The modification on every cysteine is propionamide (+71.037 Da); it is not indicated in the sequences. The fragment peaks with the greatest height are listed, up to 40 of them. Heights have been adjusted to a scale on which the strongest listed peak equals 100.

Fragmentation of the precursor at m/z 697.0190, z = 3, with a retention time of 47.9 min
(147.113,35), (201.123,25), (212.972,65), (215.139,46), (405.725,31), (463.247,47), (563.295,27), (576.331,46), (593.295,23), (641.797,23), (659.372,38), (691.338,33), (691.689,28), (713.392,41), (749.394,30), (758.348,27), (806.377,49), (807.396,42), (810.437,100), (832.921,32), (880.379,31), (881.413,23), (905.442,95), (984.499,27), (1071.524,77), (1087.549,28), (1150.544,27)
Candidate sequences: {"(+27.99)-ALVNHENVISCPHLGASTK": "85%"}
Modified residues: formylation on the N-terminus | Share of listed intensity explained: 63% | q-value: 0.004 | Source protein: D-3-phosphoglycerate dehydrogenase (PHGDH, Q5EAD2) | Observed mass: 2088.035 Da | Residues the ladder does not order: A1-V3, N4-H5, E6-N7, G15-T18
Annotation:
(147.113,35) (y(1)), (201.123,25) (IS internal), (212.972,65) (none), (215.139,46) (none), (405.725,31) (y(8)^2+), (463.247,47) (y(5)), (563.295,27) (b(5)), (576.331,46) (y(6)), (593.295,23) (y(16)^3+), (641.797,23) (none), (659.372,38) (none), (691.338,33) (precursor-NH3^3+), (691.689,28) (none), (713.392,41) (y(7)), (749.394,30) (none), (758.348,27) (none), (806.377,49) (b(7)), (807.396,42) (none), (810.437,100) (y(8)), (832.921,32) (none), (880.379,31) (none), (881.413,23) (none), (905.442,95) (b(8)), (984.499,27) (y(9)), (1071.524,77) (y(10)), (1087.549,28) (b(10)-H2O), (1150.544,27) (none)

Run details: Sample: Bos taurus. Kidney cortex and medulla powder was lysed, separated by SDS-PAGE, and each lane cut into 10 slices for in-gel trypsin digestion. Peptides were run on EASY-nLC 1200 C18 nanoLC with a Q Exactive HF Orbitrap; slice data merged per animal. Protease: trypsin. Mass spectrometer used: Q Exactive HF.